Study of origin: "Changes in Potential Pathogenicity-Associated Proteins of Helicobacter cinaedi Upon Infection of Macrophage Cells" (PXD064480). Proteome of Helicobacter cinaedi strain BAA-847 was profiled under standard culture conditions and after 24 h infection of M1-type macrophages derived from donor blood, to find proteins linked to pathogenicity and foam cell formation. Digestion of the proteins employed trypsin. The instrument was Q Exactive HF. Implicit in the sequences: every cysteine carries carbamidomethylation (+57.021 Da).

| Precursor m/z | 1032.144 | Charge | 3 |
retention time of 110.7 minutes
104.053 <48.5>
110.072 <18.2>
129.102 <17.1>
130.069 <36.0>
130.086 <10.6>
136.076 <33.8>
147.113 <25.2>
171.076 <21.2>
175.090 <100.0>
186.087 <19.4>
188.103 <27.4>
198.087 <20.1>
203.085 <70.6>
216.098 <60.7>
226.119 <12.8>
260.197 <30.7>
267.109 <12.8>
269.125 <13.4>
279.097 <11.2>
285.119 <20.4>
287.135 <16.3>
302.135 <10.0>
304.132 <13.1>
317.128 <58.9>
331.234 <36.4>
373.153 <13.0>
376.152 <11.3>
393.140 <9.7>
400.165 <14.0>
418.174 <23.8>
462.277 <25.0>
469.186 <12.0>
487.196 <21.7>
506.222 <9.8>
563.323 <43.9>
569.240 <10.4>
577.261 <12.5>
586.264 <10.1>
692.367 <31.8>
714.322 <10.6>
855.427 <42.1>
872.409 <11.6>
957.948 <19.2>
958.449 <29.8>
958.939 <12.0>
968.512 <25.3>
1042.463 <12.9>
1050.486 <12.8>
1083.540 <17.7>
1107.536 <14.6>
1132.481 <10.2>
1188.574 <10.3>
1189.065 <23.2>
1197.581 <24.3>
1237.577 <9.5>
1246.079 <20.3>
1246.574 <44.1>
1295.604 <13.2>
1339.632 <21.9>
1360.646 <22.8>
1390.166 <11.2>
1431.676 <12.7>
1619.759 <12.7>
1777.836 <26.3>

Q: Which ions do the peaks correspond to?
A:
- y(1) +K, 147.113
- y(2) +L, 260.197
- y(3) +A, 331.234
- y(4) +M, 462.277
- y(5) +T, 563.323
- y(6) +E, 692.367
- y(7) +Y, 855.427
- y(8) +L, 968.512
- y(9) +D, 1083.540
- y(10) +N, 1197.581
- y(11) +Y, 1360.646
- y(12) +A, 1431.676
- y(14) +ST, 1619.759
- y(16) +GT, 1777.836
- y(17)²⁺ +H, 957.948
- y(19)²⁺ +NA, 1050.486
- y(21)²⁺ +YI, 1188.574
- y(22)²⁺ +D, 1246.079
- y(23)²⁺ +V, 1295.604
- b(2) +MA, 203.085
- b(3) +N, 317.128
- b(4) +T, 418.174
- y(1)-H2O, 129.102
- y(1)-NH3, 130.086
- b(4)-H2O, 400.165
- b(5)-H2O, 487.196
- b(6)-H2O, 586.264
- a(2), 175.090
- int AN, 186.087
- int NT-CO, 188.103
- int NT-H2O, 198.087
- int NT, 216.098
- int ANT-H2O, 269.125
- int DY, 279.097
- int ANT, 287.135
- int SVD, 302.135
- int TMA, 304.132
- int YND, 393.140
- int DYIN, 506.222
- immonium M, 104.053
- immonium H, 110.072
- immonium Y, 136.076
- y(17)²⁺ M+1, 958.449
- y(22)²⁺ M+1, 1246.574

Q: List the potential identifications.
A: MANTSVDYINAHGTSTAYNDLYETMALK - secure, 99%

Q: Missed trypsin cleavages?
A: It has none.

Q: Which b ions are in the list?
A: b2, b3 and b4.

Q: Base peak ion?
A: m/z 175.090 is labelled a(2), which refers to the first 2 residues (MA), charge 1+, minus CO.